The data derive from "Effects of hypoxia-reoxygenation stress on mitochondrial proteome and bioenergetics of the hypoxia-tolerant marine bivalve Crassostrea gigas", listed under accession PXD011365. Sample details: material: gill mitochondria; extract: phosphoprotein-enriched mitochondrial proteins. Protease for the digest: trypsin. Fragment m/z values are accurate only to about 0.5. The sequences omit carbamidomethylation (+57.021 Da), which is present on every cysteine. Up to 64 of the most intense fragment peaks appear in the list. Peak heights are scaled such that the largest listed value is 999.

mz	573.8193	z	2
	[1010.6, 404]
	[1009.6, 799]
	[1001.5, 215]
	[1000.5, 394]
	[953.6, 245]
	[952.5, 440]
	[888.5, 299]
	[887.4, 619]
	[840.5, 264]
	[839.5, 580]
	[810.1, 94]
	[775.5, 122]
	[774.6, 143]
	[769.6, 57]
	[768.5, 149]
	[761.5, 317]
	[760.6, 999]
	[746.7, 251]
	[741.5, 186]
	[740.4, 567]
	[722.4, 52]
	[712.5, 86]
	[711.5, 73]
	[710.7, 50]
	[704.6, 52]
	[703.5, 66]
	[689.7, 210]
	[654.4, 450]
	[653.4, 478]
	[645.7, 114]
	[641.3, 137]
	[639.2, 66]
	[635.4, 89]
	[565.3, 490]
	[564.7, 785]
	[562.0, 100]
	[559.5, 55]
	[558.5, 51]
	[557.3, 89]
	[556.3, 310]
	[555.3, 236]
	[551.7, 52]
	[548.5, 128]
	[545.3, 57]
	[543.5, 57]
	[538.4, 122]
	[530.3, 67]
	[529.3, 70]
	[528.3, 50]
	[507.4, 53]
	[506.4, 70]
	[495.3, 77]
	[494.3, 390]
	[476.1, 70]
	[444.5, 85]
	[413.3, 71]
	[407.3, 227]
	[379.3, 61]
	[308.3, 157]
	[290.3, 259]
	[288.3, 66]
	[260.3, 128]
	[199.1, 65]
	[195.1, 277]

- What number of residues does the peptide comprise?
  It has 10 residues.

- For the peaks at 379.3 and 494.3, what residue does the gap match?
  The gap is 115.0, which matches aspartate (D), residue mass 115.0.

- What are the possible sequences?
  HGLADFVFIK
Est. probability: 0.99

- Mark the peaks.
  1009.6 is y9 | 564.7 is prec-H2O^2 | 887.4 is b8 | 839.5 is y7 | 740.4 is b7 | 653.4 is y5 | 952.5 is y8 | 1010.6 is y9 M+1 | 1000.5 is b9 | 494.3 is b5 | 888.5 is b8 M+1 | 195.1 is b2 | 840.5 is y7 M+1 | 290.3 is b3-H2O | 953.6 is y8 M+1 | 407.3 is y3 | 1001.5 is b9 M+1 | 741.5 is b7 M+1 | 308.3 is b3 | 768.5 is y6 | 641.3 is b6 | 260.3 is y2 | 635.4 is y5-H2O | 444.5 is b8^2 | 495.3 is b5 M+1 | 506.4 is y4 | 379.3 is b4 | 769.6 is y6 M+1 | 722.4 is b7-H2O

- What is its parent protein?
  Protein kinase C (A0A8W8HS95), residues 401 to 410; number of other genes with the same peptide: 1.

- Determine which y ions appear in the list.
  y2, y3, y4, y5, y6, y7, y8 and y9.